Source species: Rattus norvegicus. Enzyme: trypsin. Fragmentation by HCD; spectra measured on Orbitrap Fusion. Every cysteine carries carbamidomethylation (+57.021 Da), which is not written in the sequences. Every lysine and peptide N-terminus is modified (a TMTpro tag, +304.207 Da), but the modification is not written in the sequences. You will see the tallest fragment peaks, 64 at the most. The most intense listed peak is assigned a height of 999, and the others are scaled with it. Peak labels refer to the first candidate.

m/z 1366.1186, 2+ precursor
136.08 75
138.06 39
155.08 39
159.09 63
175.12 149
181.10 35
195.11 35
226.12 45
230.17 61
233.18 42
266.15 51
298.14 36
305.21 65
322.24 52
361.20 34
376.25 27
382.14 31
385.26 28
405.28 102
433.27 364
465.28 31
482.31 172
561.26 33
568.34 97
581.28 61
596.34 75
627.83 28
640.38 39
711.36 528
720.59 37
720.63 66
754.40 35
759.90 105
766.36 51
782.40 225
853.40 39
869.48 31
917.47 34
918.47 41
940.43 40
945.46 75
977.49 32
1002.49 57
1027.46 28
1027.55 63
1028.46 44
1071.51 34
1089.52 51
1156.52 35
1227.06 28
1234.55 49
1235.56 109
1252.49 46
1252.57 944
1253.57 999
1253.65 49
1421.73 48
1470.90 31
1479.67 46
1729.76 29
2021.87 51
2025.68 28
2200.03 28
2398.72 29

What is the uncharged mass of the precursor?
Taking the proton mass 1.00728 off the m/z and then multiplying by 2 gives 2730.223 Da.

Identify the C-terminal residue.
Arginine [R].

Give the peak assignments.
1253.57	y12 13C
1252.57	y12
711.36	b3
433.27	b1
782.40	b4
175.12	y1
405.28	a1
568.34	a2
945.46	b5
136.08	imm Y
596.34	b2
305.21	intact tag
159.09	imm W
581.28	y4
1002.49	b6
1089.52	b7
766.36	y6
1234.55	y12-H2O
1479.67	b11
226.12	internal PGA
940.43	y8
155.08	internal PG
853.40	y7
754.40	a4
361.20	y2
917.47	a5
1071.51	b7-H2O
1729.76	y17
1027.46	y9

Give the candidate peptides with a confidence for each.
QYDAYGSAGFDPGASSSGQGYWR 99%

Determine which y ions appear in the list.
y1, y2, y4, y6, y7, y8, y9, y12 and y17.

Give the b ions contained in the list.
b1, b2, b3, b4, b5, b6, b7 and b11.

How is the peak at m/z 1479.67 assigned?
The ion at m/z 1479.67 is b11, corresponding to the first 11 residues (QYDAYGSAGFD), charge 1+.

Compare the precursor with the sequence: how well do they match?
The computed m/z is 1366.1208; the error is therefore -1.6 ppm.